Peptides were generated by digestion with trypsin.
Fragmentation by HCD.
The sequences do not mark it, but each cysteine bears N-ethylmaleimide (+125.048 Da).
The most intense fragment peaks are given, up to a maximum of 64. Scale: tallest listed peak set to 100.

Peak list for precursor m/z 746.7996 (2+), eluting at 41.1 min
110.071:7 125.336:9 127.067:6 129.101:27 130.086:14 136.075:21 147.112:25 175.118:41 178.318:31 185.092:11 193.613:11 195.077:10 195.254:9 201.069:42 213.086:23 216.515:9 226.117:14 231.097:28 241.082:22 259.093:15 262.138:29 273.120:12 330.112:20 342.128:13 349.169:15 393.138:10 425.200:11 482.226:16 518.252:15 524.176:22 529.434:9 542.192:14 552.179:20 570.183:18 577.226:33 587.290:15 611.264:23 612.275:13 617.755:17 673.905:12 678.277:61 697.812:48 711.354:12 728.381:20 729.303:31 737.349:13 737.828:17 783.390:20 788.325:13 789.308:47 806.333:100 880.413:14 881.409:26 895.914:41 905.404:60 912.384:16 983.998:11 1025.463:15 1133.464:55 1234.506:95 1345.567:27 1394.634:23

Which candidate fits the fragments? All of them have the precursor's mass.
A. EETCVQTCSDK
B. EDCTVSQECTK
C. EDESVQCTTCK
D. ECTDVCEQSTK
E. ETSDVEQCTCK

EETCVQTCSDK, labeled A.

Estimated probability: 99%
Fragment assignments:
129.10: y1-H2O
130.09: y1-NH3
147.11: y1
231.10: a2
241.08: b2-H2O
259.09: b2
262.14: y2
330.11: int TC
342.13: b3-H2O
349.17: y3
570.18: b4-H2O
577.23: y4
617.76: y9^2+
678.28: y5
788.33: y6-H2O
789.31: y6-NH3
806.33: y6
905.40: y7
1133.46: y8
1234.51: y9